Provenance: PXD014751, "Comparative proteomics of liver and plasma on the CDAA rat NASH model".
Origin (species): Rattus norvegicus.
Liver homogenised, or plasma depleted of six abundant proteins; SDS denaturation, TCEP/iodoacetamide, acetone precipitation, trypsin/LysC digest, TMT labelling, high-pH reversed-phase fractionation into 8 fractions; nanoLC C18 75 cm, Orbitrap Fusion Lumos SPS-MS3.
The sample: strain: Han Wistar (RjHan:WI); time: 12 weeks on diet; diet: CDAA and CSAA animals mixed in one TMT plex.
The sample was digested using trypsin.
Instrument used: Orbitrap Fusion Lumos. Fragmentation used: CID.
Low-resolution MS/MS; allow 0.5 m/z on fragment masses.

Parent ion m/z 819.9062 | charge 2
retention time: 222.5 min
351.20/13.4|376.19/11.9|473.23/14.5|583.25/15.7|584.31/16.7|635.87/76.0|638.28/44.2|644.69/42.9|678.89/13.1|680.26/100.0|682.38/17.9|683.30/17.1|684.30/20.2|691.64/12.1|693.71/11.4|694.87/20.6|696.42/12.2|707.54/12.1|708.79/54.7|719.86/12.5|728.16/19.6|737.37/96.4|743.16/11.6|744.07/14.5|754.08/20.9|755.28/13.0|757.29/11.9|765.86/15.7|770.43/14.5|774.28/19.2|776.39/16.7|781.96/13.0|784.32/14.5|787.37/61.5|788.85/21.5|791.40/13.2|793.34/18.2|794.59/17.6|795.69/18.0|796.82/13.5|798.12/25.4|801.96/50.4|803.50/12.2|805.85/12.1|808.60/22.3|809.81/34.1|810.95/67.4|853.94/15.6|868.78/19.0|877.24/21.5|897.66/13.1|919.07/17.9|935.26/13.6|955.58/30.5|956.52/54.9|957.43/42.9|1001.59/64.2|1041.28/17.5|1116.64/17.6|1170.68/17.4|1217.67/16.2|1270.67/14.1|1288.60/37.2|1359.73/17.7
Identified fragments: 737.37 -> y8; 810.95 -> prec-H2O++; 1001.59 -> b7; 787.37 -> b5; 638.28 -> y7; 1288.60 -> b10; 1359.73 -> b11; 1116.64 -> b8; 1217.67 -> b9; 1270.67 -> b10-H2O; 351.20 -> y4
Hits:
1) [TMT6plex]-SEDLLDVDTAAGGF	0.99
Molecular formula: C68[13C]4H112N15[15N]O27
Monoisotopic mass: 1637.7987 Da
Cleavages seen: 7 of 13
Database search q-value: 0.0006
Source protein: F-box only protein 3 (Fbxo3, D4ABP9)
Observed mass: 1637.798 Da
Peptide ends: one end was not made by the enzyme
Residues the ladder does not order: S1-L5, G12-F14